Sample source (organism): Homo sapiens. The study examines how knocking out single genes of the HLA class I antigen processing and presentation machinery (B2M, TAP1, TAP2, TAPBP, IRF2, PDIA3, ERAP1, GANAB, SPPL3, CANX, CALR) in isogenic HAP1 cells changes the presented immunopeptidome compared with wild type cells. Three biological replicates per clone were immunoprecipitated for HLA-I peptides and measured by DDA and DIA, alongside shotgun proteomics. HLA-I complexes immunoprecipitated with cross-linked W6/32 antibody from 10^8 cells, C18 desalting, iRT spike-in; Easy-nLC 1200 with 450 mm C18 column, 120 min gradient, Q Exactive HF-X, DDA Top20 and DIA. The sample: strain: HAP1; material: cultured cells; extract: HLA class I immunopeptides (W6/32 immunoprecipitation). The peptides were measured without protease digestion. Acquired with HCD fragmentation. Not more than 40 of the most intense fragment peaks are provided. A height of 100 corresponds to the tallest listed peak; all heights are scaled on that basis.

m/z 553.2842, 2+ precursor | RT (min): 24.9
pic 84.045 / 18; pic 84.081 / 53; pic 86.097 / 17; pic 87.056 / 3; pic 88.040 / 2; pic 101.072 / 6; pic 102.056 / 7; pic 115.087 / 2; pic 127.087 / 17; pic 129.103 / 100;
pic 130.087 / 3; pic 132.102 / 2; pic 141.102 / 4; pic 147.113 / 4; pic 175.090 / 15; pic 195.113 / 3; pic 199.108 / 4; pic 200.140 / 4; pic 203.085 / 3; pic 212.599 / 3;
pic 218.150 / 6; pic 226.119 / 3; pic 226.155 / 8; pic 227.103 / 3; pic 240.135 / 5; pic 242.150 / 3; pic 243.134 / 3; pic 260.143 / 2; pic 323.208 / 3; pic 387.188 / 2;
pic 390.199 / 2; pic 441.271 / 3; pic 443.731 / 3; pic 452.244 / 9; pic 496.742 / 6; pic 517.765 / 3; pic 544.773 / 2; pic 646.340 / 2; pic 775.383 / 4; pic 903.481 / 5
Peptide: AMKEEKEQL 99%
Mods: none | Monoisotopic mass: 1104.5485 Da | Protein: Structural maintenance of chromosomes protein 3 (SMC3, Q9UQE7) | Measured neutral mass: 1104.554 Da | Order taken from the database: E5-Q8
Matched peaks:
Imm-K-17	84.081
Imm-E-18	84.045
Imm-L/I	86.097
a2	175.090
y7^2+	452.244
Imm-E	102.056
Imm-Q	101.072
y7	903.481
y6	775.383
y2-17	243.134
b2	203.085
y2-18	242.150
y7-17^2+	443.731
y8^2+	517.765
y5	646.340
y1	132.102
prec-17^2+	544.773